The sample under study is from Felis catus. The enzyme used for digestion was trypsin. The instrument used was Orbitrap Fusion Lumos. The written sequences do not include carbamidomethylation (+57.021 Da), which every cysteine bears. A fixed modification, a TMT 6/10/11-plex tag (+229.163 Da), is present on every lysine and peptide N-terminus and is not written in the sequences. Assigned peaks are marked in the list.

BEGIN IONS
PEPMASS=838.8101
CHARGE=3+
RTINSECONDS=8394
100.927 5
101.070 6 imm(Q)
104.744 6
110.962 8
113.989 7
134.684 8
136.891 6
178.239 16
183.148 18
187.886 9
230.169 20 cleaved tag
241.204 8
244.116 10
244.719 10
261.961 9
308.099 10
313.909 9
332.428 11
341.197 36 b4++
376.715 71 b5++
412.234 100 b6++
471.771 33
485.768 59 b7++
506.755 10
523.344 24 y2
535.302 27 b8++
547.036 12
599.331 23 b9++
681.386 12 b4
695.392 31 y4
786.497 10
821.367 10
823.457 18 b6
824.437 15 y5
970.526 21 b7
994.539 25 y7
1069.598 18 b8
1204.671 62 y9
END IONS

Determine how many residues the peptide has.
The peptide has 19 residues.

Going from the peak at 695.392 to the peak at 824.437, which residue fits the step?
Subtraction gives 129.045, which matches the residue mass of glutamate (E) (129.043).

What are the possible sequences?
LSHNAAFVQIPIGLEGDFK
Estimated probability: 0.99

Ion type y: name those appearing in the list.
y2, y4, y5, y7 and y9.

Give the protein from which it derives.
Elongation factor G, mitochondrial (GFM1, A0ABI7WXX5), residues 197 to 215.

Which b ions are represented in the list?
b4, b5, b6, b7, b8 and b9.